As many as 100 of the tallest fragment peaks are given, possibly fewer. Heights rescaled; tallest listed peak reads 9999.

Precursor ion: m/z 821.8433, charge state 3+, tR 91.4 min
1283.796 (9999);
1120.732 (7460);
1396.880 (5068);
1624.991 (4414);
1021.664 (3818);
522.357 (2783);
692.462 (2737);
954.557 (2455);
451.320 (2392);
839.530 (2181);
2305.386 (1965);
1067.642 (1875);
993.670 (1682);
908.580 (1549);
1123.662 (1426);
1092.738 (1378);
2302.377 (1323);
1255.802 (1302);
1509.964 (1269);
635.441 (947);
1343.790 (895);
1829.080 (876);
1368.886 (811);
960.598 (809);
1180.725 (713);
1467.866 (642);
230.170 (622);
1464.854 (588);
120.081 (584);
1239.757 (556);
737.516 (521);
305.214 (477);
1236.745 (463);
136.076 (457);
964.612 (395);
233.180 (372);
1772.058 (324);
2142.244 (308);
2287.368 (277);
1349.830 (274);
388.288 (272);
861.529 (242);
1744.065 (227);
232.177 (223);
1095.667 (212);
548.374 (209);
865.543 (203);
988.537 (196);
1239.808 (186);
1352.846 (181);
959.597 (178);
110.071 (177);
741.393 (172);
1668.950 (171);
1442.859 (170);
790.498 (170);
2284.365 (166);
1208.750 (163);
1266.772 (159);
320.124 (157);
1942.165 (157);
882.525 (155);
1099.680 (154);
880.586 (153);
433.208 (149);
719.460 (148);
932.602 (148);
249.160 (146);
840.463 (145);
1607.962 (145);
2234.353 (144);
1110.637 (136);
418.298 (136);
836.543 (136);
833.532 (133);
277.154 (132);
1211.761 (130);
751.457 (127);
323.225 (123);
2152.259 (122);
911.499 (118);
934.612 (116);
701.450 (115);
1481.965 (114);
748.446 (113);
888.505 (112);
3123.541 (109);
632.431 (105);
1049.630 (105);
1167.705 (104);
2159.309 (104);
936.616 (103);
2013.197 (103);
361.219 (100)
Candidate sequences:
1) [TMTpro]-K[TMTpro]GNLVYIIDFGLAK[TMTpro] (almost certain, 99%)
PTMs: a TMTpro tag on the N-terminus, a TMTpro tag on K1 and a TMTpro tag on K14
Formula: C98[13C]21H194N20[15N]6O28
Calculated mass: 2462.5083 Da
Intensity explained: 79%
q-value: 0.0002
Measured neutral mass: 2462.508 Da
Order taken from the database: G2-N3
Fragment ions:
m/z 120.081: imm. F
m/z 136.076: imm. Y
m/z 249.160: internal YI-CO
m/z 277.154: internal YI
m/z 305.214: tag ion
m/z 320.124: internal DFG
m/z 433.208: internal IDFG
m/z 451.320: y1
m/z 522.357: y2
m/z 635.441: y3
m/z 692.462: y4
m/z 737.516: b1
m/z 839.530: y5
m/z 880.586: a3
m/z 908.580: b3
m/z 954.557: y6
m/z 993.670: a4
m/z 1021.664: b4
m/z 1049.630: y7-H2O
m/z 1067.642: y7
m/z 1092.738: a5
m/z 1120.732: b5
m/z 1180.725: y8
m/z 1255.802: a6
m/z 1266.772: b6-NH3
m/z 1283.796: b6
m/z 1343.790: y9
m/z 1368.886: a7
m/z 1396.880: b7
m/z 1442.859: y10
m/z 1481.965: a8
m/z 1509.964: b8
m/z 1607.962: b9-NH3
m/z 1624.991: b9
m/z 1744.065: a10
m/z 1772.058: b10
m/z 1829.080: b11
m/z 1942.165: b12
m/z 2013.197: b13

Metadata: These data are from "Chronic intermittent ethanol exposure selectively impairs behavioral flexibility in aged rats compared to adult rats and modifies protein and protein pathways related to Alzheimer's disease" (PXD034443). Organism: Rattus norvegicus. Sample details: material: hippocampus; time: aged (70 weeks old at start); tmt mix: ethanol gavage and water gavage rats; fraction: 24. Digested with trypsin. What were the spectra measured on? Q Exactive HF.